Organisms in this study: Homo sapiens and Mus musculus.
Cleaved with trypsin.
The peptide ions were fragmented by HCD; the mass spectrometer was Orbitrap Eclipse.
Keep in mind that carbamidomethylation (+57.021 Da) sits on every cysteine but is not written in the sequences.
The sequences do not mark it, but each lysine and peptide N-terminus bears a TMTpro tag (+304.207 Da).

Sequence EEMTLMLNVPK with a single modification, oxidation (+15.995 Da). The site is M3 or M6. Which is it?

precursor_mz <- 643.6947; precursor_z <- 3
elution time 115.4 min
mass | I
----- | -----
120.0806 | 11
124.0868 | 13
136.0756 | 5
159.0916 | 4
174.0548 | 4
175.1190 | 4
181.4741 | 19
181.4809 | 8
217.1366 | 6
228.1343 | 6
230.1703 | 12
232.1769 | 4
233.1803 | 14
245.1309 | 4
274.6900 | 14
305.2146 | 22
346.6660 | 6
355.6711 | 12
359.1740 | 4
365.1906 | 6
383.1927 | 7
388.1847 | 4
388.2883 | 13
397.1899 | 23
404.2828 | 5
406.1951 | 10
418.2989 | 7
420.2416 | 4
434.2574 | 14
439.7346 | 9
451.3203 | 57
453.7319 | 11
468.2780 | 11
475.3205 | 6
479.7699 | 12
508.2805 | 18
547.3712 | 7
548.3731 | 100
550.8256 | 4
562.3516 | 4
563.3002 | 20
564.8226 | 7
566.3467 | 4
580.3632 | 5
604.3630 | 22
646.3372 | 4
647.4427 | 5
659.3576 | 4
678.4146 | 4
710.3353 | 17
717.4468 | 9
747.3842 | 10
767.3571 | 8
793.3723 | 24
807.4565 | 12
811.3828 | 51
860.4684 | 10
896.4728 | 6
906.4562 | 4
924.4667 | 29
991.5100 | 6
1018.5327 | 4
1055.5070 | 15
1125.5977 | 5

The location is M3: EEM(+15.99)TLMLNVPK. Modification at M3 explains b3 at 710.3353, b4 at 811.3828 and b5 at 924.4667; modification at M6 does not.

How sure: 0.99
Identified fragments: 217.1366: internal LM-CO; 228.1343: internal LN; 245.1309: internal LM; 274.6900: y2++; 305.2146: whole tag; 359.1740: internal MLN; 434.2574: b1; 451.3203: y1; 548.3731: y2; 563.3002: b2; 646.3372: b3-CH4SO; 647.4427: y3; 710.3353: b3; 747.3842: b4-CH4SO; 793.3723: b4-H2O; 811.3828: b4; 860.4684: b5-CH4SO; 896.4728: a5; 906.4562: b5-H2O; 924.4667: b5; 991.5100: b6-CH4SO; 1055.5070: b6